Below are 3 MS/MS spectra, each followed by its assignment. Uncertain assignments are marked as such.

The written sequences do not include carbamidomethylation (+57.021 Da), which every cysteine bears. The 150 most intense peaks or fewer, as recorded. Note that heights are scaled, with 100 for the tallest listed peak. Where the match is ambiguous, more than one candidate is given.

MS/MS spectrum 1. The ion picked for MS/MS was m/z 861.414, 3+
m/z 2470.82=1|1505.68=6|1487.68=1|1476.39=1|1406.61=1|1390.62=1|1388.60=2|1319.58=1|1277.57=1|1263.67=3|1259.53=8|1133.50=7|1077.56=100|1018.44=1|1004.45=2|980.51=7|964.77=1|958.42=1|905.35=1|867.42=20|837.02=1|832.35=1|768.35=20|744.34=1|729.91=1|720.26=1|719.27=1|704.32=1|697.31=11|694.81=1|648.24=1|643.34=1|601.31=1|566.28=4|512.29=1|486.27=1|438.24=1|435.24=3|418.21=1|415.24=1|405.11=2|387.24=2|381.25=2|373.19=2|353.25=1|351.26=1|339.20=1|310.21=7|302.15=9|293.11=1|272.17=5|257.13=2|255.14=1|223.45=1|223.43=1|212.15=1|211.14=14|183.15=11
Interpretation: LGMIADKCDEWSVPLVAMMYPR
Confidence in the match: high, 99%
Calculated monoisotopic mass: 2581.2201 Da
Matched intensity: 91%
Order not fixed by the main ion series: L1-M3, K7-D9, P21-R22
Interpreted peaks: internal PL-28 (183.15), internal PL (211.14), internal PL M+1 (212.15), y2-17 (255.14), y2 (272.17), b3 (302.15), internal VPL (310.21), internal GMIA (373.19), internal PLVA (381.25), a4 (387.24), internal CDE (405.11), b4 (415.24), y3-17 (418.21), y3 (435.24), b5 (486.27), internal PLVAM (512.29), y4 (566.28), b6 (601.31), b12-18^2+ (694.81), y5 (697.31), b13-18^2+ (744.34), y6 (768.35), y7 (867.42), y8 (980.51), b9 (1004.45), y9 (1077.56), b10 (1133.50), y11 (1263.67), b11 (1319.58), b12-18 (1388.60), b12 (1406.61), b13 (1505.68)

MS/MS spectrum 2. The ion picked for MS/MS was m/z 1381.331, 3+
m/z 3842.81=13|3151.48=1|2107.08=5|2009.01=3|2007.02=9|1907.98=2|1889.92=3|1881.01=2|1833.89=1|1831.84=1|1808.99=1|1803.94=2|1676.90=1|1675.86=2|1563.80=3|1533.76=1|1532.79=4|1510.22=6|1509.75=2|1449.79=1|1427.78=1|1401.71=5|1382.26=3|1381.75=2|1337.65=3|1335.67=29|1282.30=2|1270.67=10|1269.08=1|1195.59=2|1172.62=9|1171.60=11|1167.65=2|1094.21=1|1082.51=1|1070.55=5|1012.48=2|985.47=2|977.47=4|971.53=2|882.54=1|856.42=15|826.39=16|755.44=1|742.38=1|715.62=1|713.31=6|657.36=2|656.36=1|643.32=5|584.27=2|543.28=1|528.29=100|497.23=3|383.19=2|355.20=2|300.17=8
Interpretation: IWPGDLNSEIGQALLNCDEKGPAMMMVTTINVDPQAGR
Confidence in the match: fairly high, 90%
Calculated monoisotopic mass: 4140.9741 Da
Matched intensity: 57%
Order not fixed by the main ion series: I1-W2, P3-E9, I10-M24, T29-I30, P34-R38
Interpreted peaks: b2 (300.17), internal PGDL (383.19), internal PGDLN (497.23), y5 (528.29), internal PGDLNS (584.27), y6 (643.32), y7 (742.38), y8 (856.42), b9 (1012.48), y10 (1070.55), y11 (1171.60), b22-18^2+ (1195.59), y12 (1270.67), y13 (1401.71), y14 (1532.79), y36 (3842.81)

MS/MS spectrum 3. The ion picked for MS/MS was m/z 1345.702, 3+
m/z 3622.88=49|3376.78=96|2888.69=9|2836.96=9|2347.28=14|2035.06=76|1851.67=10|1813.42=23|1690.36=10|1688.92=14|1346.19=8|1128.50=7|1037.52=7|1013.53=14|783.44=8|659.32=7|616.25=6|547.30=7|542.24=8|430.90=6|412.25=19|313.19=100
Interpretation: AQLVSCPGCMAVTSLLALKPLIENNLIDTEHVVVDSK
Confidence in the match: low, 60%
Interpreted peaks: b3 (313.19), b4 (412.25), y5 (547.30), b6 (659.32), y7 (783.44), y9 (1013.53), y31^2+ (1688.92), y18 (2035.06), y21 (2347.28), y31 (3376.78)

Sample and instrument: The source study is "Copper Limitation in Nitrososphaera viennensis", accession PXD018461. This one is from Nitrososphaera viennensis EN76. Digestion enzyme: trypsin. MS/MS acquired on Q Exactive Plus. These are deconvoluted peaks, so an ion of higher charge, the precursor included, can appear at its 1+ m/z.